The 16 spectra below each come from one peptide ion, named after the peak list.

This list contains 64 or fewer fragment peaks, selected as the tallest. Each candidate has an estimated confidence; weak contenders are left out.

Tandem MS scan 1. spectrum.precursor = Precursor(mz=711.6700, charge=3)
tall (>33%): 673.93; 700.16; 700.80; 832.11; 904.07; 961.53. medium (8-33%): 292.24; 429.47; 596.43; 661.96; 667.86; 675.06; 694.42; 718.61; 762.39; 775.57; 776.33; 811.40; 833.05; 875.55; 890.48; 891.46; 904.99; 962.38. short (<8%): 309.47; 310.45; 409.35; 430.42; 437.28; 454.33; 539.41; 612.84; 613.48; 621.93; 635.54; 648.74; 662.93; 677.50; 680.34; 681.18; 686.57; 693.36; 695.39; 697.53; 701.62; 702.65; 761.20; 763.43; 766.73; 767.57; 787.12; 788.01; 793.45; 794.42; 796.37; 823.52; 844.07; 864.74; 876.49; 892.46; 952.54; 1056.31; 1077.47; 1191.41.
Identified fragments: {"429.47": "y(4)+", "430.42": "y(4)+ isotope", "539.41": "y(9)++", "596.43": "y(10)++ or y(6)-NH3+", "613.48": "y(6)+", "621.93": "b(11)++", "661.96": "y(11)++", "667.86": "y(18)-H2O+++", "673.93": "y(18)+++", "680.34": "b(7)-H2O+", "718.61": "y(12)++", "762.39": "y(7)+", "763.43": "y(7)+ isotope", "775.57": "y(13)++", "793.45": "b(8)-H2O+", "796.37": "b(14)++", "811.40": "b(8)+", "832.11": "y(14)++", "875.55": "y(15)++", "891.46": "y(8)+", "904.07": "y(16)++", "961.53": "y(17)++", "1077.47": "y(9)+"}
Possible sequences: {"NPDGSLNLMNWEC(mmts)AIPGKK": 0.99}
PTMs: methylthio (MMTS) blocking on C13
Bonds covered: 14 of 18
From protein: UBC core domain-containing protein (BEMITA_LOCUS13029, A0A9P0AHN3)

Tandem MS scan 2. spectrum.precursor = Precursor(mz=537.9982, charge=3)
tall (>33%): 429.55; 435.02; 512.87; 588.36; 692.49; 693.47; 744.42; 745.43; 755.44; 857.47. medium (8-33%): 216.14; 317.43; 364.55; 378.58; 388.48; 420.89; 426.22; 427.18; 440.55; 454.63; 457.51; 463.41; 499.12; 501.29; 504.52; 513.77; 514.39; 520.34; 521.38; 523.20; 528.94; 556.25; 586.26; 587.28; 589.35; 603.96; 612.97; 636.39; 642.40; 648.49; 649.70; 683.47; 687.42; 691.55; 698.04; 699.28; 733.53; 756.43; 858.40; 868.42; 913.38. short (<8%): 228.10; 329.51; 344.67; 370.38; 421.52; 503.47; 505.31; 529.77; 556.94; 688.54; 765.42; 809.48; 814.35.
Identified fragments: {"216.14": "b(2)+", "344.67": "y(7)++", "429.55": "y(9)++", "435.02": "b(9)++", "463.41": "b(10)++", "501.29": "y(5)+", "512.87": "b(11)++", "521.38": "y(11)++", "556.25": "b(12)++", "588.36": "y(6)+", "589.35": "y(6)+ isotope", "603.96": "b(13)-H2O++", "612.97": "b(13)++", "642.40": "b(7)+ or y(14)++", "648.49": "b(14)++", "687.42": "y(7)+", "688.54": "y(7)+ isotope", "698.04": "b(15)++", "733.53": "b(16)++", "744.42": "y(8)+", "745.43": "y(8)+ isotope", "755.44": "b(8)+", "756.43": "b(8)+ isotope", "857.47": "y(9)+", "858.40": "y(9)+ isotope", "868.42": "b(9)+"}
Possible sequences: {"SKLGANAILGVSLAVAK": 0.99}
PTMs: none
Bonds covered: 11 of 16
From protein: Enolase (BEMITA_LOCUS13484, A0A7S5HG60)

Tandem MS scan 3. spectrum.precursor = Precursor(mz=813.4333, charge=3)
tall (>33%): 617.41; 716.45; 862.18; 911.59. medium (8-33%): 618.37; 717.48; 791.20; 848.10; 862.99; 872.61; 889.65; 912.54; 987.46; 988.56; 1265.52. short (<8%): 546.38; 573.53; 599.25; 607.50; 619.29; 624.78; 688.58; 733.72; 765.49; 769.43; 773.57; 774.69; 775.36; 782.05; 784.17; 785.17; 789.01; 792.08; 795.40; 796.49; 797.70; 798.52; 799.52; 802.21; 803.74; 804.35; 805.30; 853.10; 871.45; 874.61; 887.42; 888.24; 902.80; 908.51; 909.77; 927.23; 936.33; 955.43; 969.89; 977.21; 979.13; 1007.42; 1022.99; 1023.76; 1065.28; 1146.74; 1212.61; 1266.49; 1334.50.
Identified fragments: {"546.38": "b(5)+", "617.41": "y(5)+", "618.37": "y(5)+ isotope", "716.45": "y(6)+ or b(7)+", "773.57": "b(8)+", "862.18": "y(16)++ or b(17)++", "872.61": "y(8)+", "911.59": "b(18)++", "987.46": "y(9)+", "988.56": "y(9)+ isotope", "1265.52": "b(12)+", "1266.49": "b(12)+ isotope"}
Possible sequences: {"FDGILGLGYDTISVDGVVPPIYK": 0.90}
PTMs: none
Bonds covered: 6 of 22
From protein: Peptidase A1 domain-containing protein (BEMITA_LOCUS9366, A0A9P0AFT4)

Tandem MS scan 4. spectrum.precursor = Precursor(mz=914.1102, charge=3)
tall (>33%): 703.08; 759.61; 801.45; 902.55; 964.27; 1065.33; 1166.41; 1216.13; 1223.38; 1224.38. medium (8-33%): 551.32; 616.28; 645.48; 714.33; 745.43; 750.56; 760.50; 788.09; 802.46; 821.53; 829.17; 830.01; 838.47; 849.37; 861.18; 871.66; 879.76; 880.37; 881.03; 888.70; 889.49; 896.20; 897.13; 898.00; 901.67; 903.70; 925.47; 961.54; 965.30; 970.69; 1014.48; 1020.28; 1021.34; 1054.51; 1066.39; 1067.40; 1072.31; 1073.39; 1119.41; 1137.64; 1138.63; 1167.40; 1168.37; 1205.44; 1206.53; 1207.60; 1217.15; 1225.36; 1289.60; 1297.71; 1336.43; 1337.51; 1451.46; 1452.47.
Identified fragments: {"616.28": "b(5)+", "645.48": "b(12)++", "703.08": "b(13)++", "714.33": "y(6)+", "759.61": "b(14)++", "788.09": "b(15)++", "838.47": "b(16)++", "888.70": "b(17)++", "964.27": "y(8)+", "965.30": "y(8)+ isotope", "970.69": "b(18)++", "1020.28": "b(9)+", "1021.34": "b(9)+ isotope", "1065.33": "y(9)+", "1066.39": "y(9)+ isotope", "1119.41": "b(10)+", "1166.41": "y(10)+", "1167.40": "y(10)+ isotope", "1205.44": "y(11)-H2O+", "1216.13": "b(23)++", "1223.38": "y(11)+", "1224.38": "y(11)+ isotope", "1289.60": "b(12)+", "1297.71": "b(24)++ or y(24)-H2O++", "1336.43": "y(12)+", "1337.51": "y(12)+ isotope", "1451.46": "y(13)+", "1452.47": "y(13)+ isotope"}
Possible sequences: {"KDKEDFGTVVGIDLGTTYSC(mmts)VGVYK": 0.99}
PTMs: methylthio (MMTS) blocking on C20
Bonds covered: 12 of 24

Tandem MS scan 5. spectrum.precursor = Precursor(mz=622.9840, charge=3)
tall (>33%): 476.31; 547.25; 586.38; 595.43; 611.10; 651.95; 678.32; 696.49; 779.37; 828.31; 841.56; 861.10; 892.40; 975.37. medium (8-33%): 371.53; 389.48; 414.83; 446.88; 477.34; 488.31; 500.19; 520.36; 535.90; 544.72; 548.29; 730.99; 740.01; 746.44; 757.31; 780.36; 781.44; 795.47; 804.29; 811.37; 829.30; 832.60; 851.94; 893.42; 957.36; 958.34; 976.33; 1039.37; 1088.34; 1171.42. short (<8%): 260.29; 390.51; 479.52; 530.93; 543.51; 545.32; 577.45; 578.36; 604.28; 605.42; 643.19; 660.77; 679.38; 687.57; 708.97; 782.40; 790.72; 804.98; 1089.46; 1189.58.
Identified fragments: {"260.29": "y(2)+", "414.83": "b(8)++", "446.88": "y(8)++", "476.31": "y(4)+", "477.34": "y(4)+ isotope", "488.31": "b(9)++", "500.19": "b(5)+", "520.36": "y(9)++", "535.90": "b(10)-H2O++", "544.72": "b(10)++", "547.25": "y(5)+", "548.29": "y(5)+ isotope", "586.38": "b(11)-H2O++", "595.43": "b(11)++", "651.95": "b(12)-H2O++", "660.77": "b(12)++", "678.32": "y(6)+", "679.38": "y(6)+ isotope", "696.49": "b(13)++", "730.99": "b(14)-H2O++", "740.01": "b(14)++", "757.31": "b(7)+", "779.37": "y(7)+", "780.36": "y(7)+ isotope", "790.72": "y(14)++", "795.47": "b(15)-H2O++", "804.29": "b(15)++", "828.31": "b(8)+", "829.30": "b(8)+ isotope", "832.60": "y(15)-H2O++", "841.56": "y(15)++", "851.94": "b(16)-H2O++", "861.10": "b(16)++", "892.40": "y(8)+", "893.42": "y(8)+ isotope", "957.36": "b(9)-H2O+", "958.34": "b(9)-NH3+", "975.37": "b(9)+", "976.33": "b(9)+ isotope", "1039.37": "y(9)+", "1088.34": "b(10)+", "1089.46": "b(10)+ isotope", "1189.58": "b(11)+"}
Possible sequences: {"NATNVEQAFITMASEIK": 0.90}
PTMs: none
Bonds covered: 13 of 16
From protein: Ras-related protein Rab-1A (BEMITA_LOCUS10256, A0A9P0C637)

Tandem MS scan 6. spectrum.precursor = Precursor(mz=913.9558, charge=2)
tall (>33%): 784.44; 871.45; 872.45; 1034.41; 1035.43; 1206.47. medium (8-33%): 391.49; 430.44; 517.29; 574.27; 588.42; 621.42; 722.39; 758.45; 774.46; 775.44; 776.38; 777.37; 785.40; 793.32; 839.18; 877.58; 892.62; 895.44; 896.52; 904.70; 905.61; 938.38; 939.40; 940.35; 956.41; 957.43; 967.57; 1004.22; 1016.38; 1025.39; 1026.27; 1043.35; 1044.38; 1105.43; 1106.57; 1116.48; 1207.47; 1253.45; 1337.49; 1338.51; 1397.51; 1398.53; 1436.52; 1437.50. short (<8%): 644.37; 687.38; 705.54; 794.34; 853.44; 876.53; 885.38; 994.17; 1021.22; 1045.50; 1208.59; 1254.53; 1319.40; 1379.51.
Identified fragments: {"517.29": "y(5)+", "574.27": "y(6)+", "621.42": "b(5)+", "687.38": "y(7)+", "722.39": "b(6)+", "775.44": "b(7)-H2O+ or y(15)++", "776.38": "b(7)-NH3+", "777.37": "b(7)-NH3+ isotope", "784.44": "y(8)+", "785.40": "y(8)+ isotope", "793.32": "b(7)+", "794.34": "b(7)+ isotope", "853.44": "y(9)-H2O+", "871.45": "y(9)+", "872.45": "y(9)+ isotope", "904.70": "prec-H2O++", "938.38": "b(8)-H2O+", "939.40": "b(8)-NH3+", "940.35": "b(8)-NH3+ isotope", "956.41": "b(8)+", "957.43": "b(8)+ isotope", "1016.38": "y(10)-H2O+", "1025.39": "b(9)-H2O+", "1026.27": "b(9)-H2O+ isotope", "1034.41": "y(10)+", "1035.43": "y(10)+ isotope", "1043.35": "b(9)+", "1044.38": "b(9)+ isotope", "1105.43": "y(11)+", "1106.57": "y(11)+ isotope", "1206.47": "y(12)+", "1207.47": "y(12)+ isotope", "1253.45": "b(11)+", "1254.53": "b(11)+ isotope", "1319.40": "y(13)-H2O+", "1337.49": "y(13)+", "1338.51": "y(13)+ isotope", "1379.51": "b(13)-H2O+", "1397.51": "b(13)+", "1398.53": "b(13)+ isotope", "1436.52": "y(14)+", "1437.50": "y(14)+ isotope"}
Possible sequences: {"YNIVMTAYSPLGSPSAR": 0.99}
PTMs: none
Bonds covered: 11 of 16

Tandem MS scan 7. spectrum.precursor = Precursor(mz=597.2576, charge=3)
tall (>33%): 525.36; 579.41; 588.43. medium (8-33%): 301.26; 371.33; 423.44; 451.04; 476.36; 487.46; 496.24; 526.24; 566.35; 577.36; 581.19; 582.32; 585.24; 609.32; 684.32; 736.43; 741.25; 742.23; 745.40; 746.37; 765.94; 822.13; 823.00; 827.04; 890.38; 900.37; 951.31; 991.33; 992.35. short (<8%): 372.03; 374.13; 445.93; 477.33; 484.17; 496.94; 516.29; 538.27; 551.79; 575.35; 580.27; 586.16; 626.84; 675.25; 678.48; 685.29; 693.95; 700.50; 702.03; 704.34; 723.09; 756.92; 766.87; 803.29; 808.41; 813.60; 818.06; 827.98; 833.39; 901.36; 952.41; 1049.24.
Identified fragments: {"301.26": "b(2)+", "371.33": "b(6)++", "423.44": "y(3)+", "445.93": "b(7)++", "451.04": "y(8)++", "525.36": "b(4)+ or y(9)++", "538.27": "y(4)+", "609.32": "y(5)+", "626.84": "b(11)++", "684.32": "b(12)++", "702.03": "y(12)++", "736.43": "y(13)-H2O++", "741.25": "b(6)+", "742.23": "b(6)+ isotope", "745.40": "y(13)++", "765.94": "b(13)++", "827.04": "y(14)++", "890.38": "b(7)+", "900.37": "y(8)+", "901.36": "y(8)+ isotope"}
Possible sequences: {"HYSHTDC(mmts)PGHADYIK": 0.90}
PTMs: methylthio (MMTS) blocking on C7
Bonds covered: 9 of 14
From protein: Elongation factor Tu (BEMITA_LOCUS9145, A0A9P0F3I3)

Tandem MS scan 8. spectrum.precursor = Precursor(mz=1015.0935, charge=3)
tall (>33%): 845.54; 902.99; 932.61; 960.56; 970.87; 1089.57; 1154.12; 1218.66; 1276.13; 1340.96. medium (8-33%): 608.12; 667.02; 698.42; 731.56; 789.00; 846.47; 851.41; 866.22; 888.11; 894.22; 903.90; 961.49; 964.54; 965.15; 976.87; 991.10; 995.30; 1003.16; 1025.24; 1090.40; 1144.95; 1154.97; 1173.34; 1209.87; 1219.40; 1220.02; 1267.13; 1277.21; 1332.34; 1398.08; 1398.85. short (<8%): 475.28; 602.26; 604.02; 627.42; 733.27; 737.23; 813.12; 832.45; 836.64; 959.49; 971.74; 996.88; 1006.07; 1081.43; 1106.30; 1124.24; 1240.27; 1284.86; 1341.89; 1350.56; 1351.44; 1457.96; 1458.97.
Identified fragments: {"608.12": "y(5)+", "627.42": "b(6)+", "667.02": "b(13)++", "698.42": "b(7)+", "731.56": "b(14)++", "737.23": "y(6)+", "789.00": "b(15)++", "836.64": "b(16)-H2O++", "845.54": "b(16)++", "851.41": "b(23)+++", "866.22": "y(7)+", "894.22": "b(17)-H2O++ or b(24)+++", "902.99": "b(17)++", "932.61": "b(25)+++", "960.56": "b(18)++", "970.87": "b(26)+++", "995.30": "y(8)+", "1025.24": "b(19)++ or y(17)++", "1089.57": "b(20)++", "1106.30": "y(9)-H2O+", "1124.24": "y(9)+", "1144.95": "b(21)-H2O++", "1154.12": "b(21)++", "1173.34": "y(20)++", "1218.66": "b(22)++", "1267.13": "b(23)-H2O++", "1276.13": "b(23)++", "1340.96": "b(24)++", "1350.56": "y(24)++", "1398.08": "b(25)++", "1457.96": "y(26)++"}
Possible sequences: {"KSKPSVAPTVAHEEDIDDEEEEDEDDD": 0.99}
PTMs: none
Bonds covered: 18 of 26
From protein: HMG box domain-containing protein (BEMITA_LOCUS14075, A0A9P0ALQ2)

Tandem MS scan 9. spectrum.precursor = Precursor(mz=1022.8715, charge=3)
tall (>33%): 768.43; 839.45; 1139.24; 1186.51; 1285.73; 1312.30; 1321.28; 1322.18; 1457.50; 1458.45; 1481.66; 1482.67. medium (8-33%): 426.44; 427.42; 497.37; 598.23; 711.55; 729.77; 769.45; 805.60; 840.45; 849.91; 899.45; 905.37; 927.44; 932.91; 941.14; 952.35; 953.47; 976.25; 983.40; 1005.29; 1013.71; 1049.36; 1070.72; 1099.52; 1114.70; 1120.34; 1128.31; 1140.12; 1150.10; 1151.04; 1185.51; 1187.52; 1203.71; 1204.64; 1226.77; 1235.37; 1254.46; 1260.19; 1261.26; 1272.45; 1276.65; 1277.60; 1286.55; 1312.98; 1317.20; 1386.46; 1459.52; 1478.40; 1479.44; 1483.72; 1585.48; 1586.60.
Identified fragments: {"426.44": "y(4)+", "427.42": "y(4)+ isotope", "497.37": "y(5)+", "598.23": "y(6)+", "711.55": "y(7)+", "768.43": "y(8)+", "769.45": "y(8)+ isotope", "805.60": "y(16)++", "839.45": "y(9)+", "840.45": "y(9)+ isotope", "927.44": "b(8)+", "941.14": "b(18)++", "952.35": "y(10)+", "953.47": "y(10)+ isotope", "1013.71": "y(21)++", "1070.72": "y(22)++", "1099.52": "y(11)+", "1114.70": "b(21)++", "1128.31": "b(10)+", "1139.24": "y(23)++", "1150.10": "b(22)++", "1185.51": "b(11)+", "1186.51": "y(12)+", "1187.52": "y(12)+ isotope", "1203.71": "y(24)++", "1235.37": "b(24)++", "1254.46": "b(12)-H2O+", "1260.19": "y(25)++", "1272.45": "b(12)+", "1276.65": "b(25)-H2O++", "1285.73": "y(13)+ or b(25)++", "1312.30": "b(26)-H2O++", "1317.20": "y(26)++", "1321.28": "b(26)++", "1386.46": "b(13)+", "1457.50": "b(14)+", "1458.45": "b(14)+ isotope", "1481.66": "y(15)+", "1482.67": "y(15)+ isotope", "1585.48": "b(15)+", "1586.60": "b(15)+ isotope"}
Possible sequences: {"AAEYLLEHNSGSNAKPVVSFIAGLTAPPGR": 0.99}
PTMs: none
Bonds covered: 21 of 29

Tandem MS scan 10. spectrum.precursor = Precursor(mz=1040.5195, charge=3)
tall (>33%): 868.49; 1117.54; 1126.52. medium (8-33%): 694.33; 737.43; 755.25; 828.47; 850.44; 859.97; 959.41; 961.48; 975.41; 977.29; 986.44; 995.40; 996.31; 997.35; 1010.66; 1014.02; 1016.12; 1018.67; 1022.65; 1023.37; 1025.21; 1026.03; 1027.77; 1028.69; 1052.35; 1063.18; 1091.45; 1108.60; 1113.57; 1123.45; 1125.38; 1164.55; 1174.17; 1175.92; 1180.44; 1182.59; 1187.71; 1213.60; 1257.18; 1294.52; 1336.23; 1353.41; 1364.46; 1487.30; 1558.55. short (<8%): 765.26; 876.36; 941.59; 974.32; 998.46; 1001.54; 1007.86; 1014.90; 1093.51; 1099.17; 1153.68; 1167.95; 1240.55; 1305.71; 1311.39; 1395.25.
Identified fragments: {"694.33": "y(7)+", "737.43": "b(7)-H2O+", "755.25": "b(7)+", "765.26": "y(8)+", "850.44": "b(8)-H2O+", "868.49": "b(8)+", "941.59": "y(19)++", "995.40": "y(10)+", "996.31": "y(10)+ isotope", "1052.35": "y(11)+", "1063.18": "b(21)++", "1113.57": "b(22)++", "1117.54": "y(23)-H2O++", "1123.45": "y(12)+", "1126.52": "y(23)++", "1213.60": "b(24)++", "1257.18": "b(25)++", "1294.52": "y(14)-NH3+ or y(26)-H2O++", "1311.39": "y(14)+", "1336.23": "b(27)++", "1487.30": "b(30)++"}
Possible sequences: {"VTLAEQLIPASDLSEQISTAGTEASGTGNMK": 0.90}
PTMs: none
Bonds covered: 13 of 30
From protein: Alpha-1,4 glucan phosphorylase (BEMITA_LOCUS5822, A0A7S5LJY3)

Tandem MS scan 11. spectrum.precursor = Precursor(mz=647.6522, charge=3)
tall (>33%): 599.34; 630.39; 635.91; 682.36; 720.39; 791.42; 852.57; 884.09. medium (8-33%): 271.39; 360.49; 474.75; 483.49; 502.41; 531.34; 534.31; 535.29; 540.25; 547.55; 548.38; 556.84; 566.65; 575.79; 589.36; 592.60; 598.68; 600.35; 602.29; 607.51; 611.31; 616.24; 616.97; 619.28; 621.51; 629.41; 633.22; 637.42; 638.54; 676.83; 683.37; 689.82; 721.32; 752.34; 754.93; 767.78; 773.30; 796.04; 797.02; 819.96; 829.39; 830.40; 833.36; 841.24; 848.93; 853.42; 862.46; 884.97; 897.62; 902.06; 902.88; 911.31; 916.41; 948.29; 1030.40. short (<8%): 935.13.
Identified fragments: {"502.41": "y(4)+", "540.25": "b(11)++", "575.79": "b(12)++", "589.36": "y(5)+", "611.31": "b(13)++", "676.83": "b(14)++", "720.39": "y(6)+", "721.32": "y(6)+ isotope", "791.42": "y(7)+", "833.36": "b(17)++", "862.46": "y(8)+"}
Possible sequences: {"NPFTSMGSGSLAAMSILEK": 0.90}
PTMs: none
Bonds covered: 6 of 18
From protein: proteasome endopeptidase complex (BEMITA_LOCUS11735, A0A9P0F885)

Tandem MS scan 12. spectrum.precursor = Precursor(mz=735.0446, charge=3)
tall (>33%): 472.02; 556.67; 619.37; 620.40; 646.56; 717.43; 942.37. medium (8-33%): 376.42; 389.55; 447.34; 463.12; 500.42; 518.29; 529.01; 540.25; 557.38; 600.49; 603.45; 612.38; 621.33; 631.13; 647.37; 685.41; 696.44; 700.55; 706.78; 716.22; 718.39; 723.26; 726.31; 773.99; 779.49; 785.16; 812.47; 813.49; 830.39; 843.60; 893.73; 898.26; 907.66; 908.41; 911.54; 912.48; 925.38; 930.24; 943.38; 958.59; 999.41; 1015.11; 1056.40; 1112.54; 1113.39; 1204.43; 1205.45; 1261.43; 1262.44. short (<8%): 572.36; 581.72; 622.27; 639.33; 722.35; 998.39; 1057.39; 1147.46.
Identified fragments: {"472.02": "y(8)++", "518.29": "y(4)+", "529.01": "y(10)++", "603.45": "y(11)++", "646.56": "y(5)+ or y(12)++", "696.44": "y(13)++", "717.43": "y(6)+", "718.39": "y(6)+ isotope", "779.49": "b(16)++ or y(15)-H2O++", "812.47": "b(8)+", "813.49": "b(8)+ isotope", "843.60": "b(17)++", "908.41": "b(18)++", "911.54": "b(9)+", "912.48": "b(9)+ isotope", "925.38": "y(8)-NH3+", "942.37": "y(8)+", "943.38": "y(8)+ isotope", "958.59": "b(19)++", "998.39": "b(10)+", "999.41": "y(9)+", "1015.11": "b(20)++", "1056.40": "y(10)+", "1057.39": "y(10)+ isotope", "1147.46": "b(11)+", "1204.43": "b(12)+", "1261.43": "b(13)+", "1262.44": "b(13)+ isotope"}
Possible sequences: {"KLASEVIAVSC(mmts)GGPQAQETLR": 0.99}
PTMs: methylthio (MMTS) blocking on C11
Bonds covered: 11 of 20
From protein: Electron transfer flavoprotein subunit beta (BEMITA_LOCUS3692, A0A9P0EYD9)

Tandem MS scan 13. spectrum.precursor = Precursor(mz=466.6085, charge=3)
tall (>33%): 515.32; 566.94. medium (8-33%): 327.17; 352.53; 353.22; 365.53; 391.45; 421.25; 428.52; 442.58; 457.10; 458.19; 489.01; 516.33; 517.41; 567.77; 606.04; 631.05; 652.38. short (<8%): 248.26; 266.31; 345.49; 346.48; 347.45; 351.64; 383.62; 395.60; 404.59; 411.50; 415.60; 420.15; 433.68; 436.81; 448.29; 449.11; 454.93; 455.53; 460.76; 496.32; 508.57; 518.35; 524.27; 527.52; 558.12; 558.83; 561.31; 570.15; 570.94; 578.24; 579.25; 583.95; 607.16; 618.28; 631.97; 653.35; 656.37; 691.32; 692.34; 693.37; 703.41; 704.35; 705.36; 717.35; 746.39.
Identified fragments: {"327.17": "y(3)-H2O+ or y(6)++", "421.25": "y(12)+++", "442.58": "b(8)++", "489.01": "y(9)++", "515.32": "y(5)+", "516.33": "y(5)+ isotope", "517.41": "y(10)++", "566.94": "y(11)++", "631.05": "y(12)++", "652.38": "y(6)+", "653.35": "y(6)+ isotope", "746.39": "b(7)+"}
Possible sequences: {"HKVGPNLHGIIGR": 0.99}
PTMs: none
Bonds covered: 6 of 12
From protein: Cytochrome c domain-containing protein (BEMITA_LOCUS5035, A0A9P0EZR9)

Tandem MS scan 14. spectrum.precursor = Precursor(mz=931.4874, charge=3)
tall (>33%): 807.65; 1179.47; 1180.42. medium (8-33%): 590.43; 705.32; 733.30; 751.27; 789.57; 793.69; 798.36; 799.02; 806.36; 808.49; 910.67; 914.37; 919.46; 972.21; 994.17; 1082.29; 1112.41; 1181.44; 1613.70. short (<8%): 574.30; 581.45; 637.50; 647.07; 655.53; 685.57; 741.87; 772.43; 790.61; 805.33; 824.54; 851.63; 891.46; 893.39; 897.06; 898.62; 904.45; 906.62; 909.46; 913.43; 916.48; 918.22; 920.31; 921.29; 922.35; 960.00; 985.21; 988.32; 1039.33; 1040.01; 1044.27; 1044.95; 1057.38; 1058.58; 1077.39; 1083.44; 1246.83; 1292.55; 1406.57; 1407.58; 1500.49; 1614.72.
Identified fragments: {"574.30": "y(6)+", "590.43": "y(11)++", "705.32": "y(7)+", "751.27": "b(14)++ or y(14)-H2O++", "798.36": "b(8)-H2O+ or b(15)-H2O++", "806.36": "y(8)+", "807.65": "b(15)++", "919.46": "y(9)+", "920.31": "y(9)+ isotope", "994.17": "b(18)++", "1082.29": "y(10)+", "1083.44": "y(10)+ isotope", "1179.47": "y(11)+", "1180.42": "y(11)+ isotope", "1246.83": "b(23)++", "1292.55": "y(12)+", "1406.57": "y(13)+", "1407.58": "y(13)+ isotope", "1613.70": "b(15)+", "1614.72": "b(15)+ isotope"}
Possible sequences: {"AKIELSSSLQTDINLPYLTMDASGPK": 0.90}
PTMs: none
Bonds covered: 9 of 25

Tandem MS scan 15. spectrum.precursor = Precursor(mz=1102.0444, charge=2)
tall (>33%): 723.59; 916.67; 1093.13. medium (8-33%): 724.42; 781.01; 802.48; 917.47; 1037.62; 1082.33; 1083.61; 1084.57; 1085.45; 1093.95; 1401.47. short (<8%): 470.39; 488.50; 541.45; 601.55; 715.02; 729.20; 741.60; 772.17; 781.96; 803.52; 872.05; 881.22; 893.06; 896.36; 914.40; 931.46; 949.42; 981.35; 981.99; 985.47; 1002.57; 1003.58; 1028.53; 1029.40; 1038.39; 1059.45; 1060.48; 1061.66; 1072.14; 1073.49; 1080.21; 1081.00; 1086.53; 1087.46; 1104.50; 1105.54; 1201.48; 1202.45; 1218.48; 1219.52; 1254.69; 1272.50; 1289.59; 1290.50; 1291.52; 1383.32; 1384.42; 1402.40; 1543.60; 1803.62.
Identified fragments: {"723.59": "y(13)++", "781.01": "y(14)++", "802.48": "y(7)+", "803.52": "y(7)+ isotope", "896.36": "b(8)-H2O+", "916.67": "y(17)++", "931.46": "y(8)+", "1002.57": "y(9)+", "1028.53": "y(19)-H2O++", "1037.62": "y(19)++", "1082.33": "b(10)-H2O+", "1083.61": "b(10)-NH3+", "1093.13": "prec-H2O++", "1218.48": "y(11)+", "1219.52": "y(11)+ isotope", "1289.59": "y(12)+", "1290.50": "y(12)+ isotope", "1401.47": "b(13)+", "1402.40": "b(13)+ isotope", "1543.60": "y(14)-NH3+"}
Possible sequences: {"ELEAAEDRADTAESNLSLIR": 0.99}
PTMs: none
Bonds covered: 9 of 19
From protein: Myosin tail domain-containing protein (BEMITA_LOCUS10627, A0A9P0ADE7)

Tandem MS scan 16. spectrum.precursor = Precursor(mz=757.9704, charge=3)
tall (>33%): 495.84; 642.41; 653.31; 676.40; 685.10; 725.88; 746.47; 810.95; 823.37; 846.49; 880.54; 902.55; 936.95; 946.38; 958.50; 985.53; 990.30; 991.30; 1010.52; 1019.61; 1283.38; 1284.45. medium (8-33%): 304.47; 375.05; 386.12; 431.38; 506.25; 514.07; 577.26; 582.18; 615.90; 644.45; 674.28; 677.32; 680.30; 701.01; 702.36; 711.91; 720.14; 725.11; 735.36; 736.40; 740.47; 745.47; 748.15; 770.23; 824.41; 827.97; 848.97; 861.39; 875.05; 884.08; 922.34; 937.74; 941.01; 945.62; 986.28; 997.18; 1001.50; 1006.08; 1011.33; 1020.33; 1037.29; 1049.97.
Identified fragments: {"375.05": "y(3)+", "506.25": "y(4)+", "577.26": "y(5)+", "680.30": "y(19)+++", "711.91": "b(13)++", "735.36": "y(7)+", "827.97": "y(16)++", "875.05": "b(17)-H2O++", "884.08": "b(17)++", "902.55": "y(17)++", "1006.08": "b(19)++", "1019.61": "y(19)++"}
Possible sequences: {"AYFSC(mmts)TSAHTC(mmts)TGDGTAMISR": 0.99}
PTMs: methylthio (MMTS) blocking on C5 and methylthio (MMTS) blocking on C11
Bonds covered: 9 of 20

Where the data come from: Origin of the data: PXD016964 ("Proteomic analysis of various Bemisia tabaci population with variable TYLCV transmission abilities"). Taxon: Bemisia tabaci. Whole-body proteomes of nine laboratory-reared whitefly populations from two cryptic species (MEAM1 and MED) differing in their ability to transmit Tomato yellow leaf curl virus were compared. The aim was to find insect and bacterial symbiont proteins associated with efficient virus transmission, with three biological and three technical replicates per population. Recorded for this sample: material: whole adult insects; medium: cotton seedlings. The protease used was trypsin. Run on LTQ Orbitrap Velos. Fragment masses are of low resolution, good to about 0.5 m/z.